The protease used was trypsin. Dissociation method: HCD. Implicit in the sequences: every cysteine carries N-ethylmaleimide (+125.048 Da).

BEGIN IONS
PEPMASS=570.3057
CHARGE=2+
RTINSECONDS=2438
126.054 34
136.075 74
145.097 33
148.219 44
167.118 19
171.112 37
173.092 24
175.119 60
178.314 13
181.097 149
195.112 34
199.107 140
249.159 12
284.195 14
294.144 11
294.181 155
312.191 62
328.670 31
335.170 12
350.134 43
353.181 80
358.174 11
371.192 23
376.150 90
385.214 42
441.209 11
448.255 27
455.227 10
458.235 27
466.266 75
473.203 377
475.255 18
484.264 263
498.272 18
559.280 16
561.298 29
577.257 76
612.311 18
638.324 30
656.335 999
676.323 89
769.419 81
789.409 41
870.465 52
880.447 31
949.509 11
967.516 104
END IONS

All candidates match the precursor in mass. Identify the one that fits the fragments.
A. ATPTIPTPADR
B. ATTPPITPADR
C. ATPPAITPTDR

A: ATPTIPTPADR. Compare the matched b and y ions: 12 for A, 9 for B and 5 for C.

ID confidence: 99%
Ion assignments: a(2) (145.097); TP-CO internal (171.112); b(2) (173.092); y(1) (175.119); TP-H2O internal (181.097); TP internal (199.107); PTI-H2O internal (294.181); PTI internal (312.191); y(6)++ (328.670); b(4)-H2O (353.181); b(4) (371.192); y(7)++ (385.214); y(4)-NH3 (441.209); y(4) (458.235); b(5)-H2O (466.266); y(9)-H2O++ (475.255); y(9)++ (484.264); y(5) (559.280); parent-H2O++ (561.298); y(6)-H2O (638.324); y(6) (656.335); y(7) (769.419); y(8) (870.465); y(9)-H2O (949.509); y(9) (967.516)